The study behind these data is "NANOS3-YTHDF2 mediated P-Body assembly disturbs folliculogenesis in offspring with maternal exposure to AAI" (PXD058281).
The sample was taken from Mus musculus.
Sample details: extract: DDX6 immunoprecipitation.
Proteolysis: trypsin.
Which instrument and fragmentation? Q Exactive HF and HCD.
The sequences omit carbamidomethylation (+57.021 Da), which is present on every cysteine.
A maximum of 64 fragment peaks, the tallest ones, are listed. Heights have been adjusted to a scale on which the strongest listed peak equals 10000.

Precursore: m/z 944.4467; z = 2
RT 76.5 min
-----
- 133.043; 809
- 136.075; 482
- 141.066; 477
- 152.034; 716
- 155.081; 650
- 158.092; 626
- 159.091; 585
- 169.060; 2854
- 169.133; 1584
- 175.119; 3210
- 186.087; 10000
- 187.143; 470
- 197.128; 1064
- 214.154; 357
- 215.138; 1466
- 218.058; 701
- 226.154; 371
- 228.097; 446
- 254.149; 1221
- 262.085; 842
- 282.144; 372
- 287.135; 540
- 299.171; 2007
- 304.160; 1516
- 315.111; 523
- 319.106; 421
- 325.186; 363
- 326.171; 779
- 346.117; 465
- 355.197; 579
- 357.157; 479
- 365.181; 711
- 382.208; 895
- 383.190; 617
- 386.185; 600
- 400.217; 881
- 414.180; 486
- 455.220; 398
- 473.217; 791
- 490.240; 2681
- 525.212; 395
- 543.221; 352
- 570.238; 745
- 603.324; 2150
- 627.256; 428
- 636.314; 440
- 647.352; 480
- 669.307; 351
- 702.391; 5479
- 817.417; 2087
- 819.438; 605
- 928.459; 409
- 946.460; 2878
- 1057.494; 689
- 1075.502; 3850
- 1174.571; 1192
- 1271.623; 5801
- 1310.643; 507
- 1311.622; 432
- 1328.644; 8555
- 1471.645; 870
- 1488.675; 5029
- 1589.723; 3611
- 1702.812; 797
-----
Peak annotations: 175.119 [y1], 304.160 [y2], 490.240 [y3], 603.324 [y4], 702.391 [y5], 817.417 [y6], 946.460 [y7], 1075.502 [y8], 1174.571 [y9], 1271.623 [y10], 636.314 [y10^2+], 1328.644 [y11], 1488.675 [y12], 1589.723 [y13], 1702.812 [y14], 186.087 [b2], 299.171 [b3], 400.217 [b4], 287.135 [y2-NH3], 473.217 [y3-NH3], 1057.494 [y8-H2O], 1310.643 [y11-H2O], 1311.622 [y11-NH3], 1471.645 [y12-NH3], 169.060 [b2-NH3], 282.144 [b3-NH3], 382.208 [b4-H2O], 383.190 [b4-NH3], 543.221 [b5-NH3], 158.092 [a2], 155.081 [GP internal], 169.133 [PV-CO internal], 187.143 [LT-CO internal], 197.128 [PV internal], 215.138 [LT internal], 218.058 [CG internal], 254.149 [GPV internal], 262.085 [TC internal], 315.111 [CGP internal], 319.106 [TCG internal], 326.171 [PVE internal], 414.180 [CGPV internal], 570.238 [PVEED internal], 669.307 [PVEEDV internal], 133.043 [imm. C(cam)], 159.091 [imm. W]
Proposed sequence: GQLTCGPVEEDVLWER
ID confidence: 0.99
Alternatives: none
Modified residues: only the fixed ones; Calculated monoisotopic mass: 1886.8833 Da; Precursor error: -2.3 ppm; Matched intensity: 91%; Source protein: Probable cysteine--tRNA ligase, mitochondrial (Cars2, Q8BYM8); Protein positions: 368-383; Protein's organism: Mus musculus; Residues whose order the peaks leave open: G1-Q2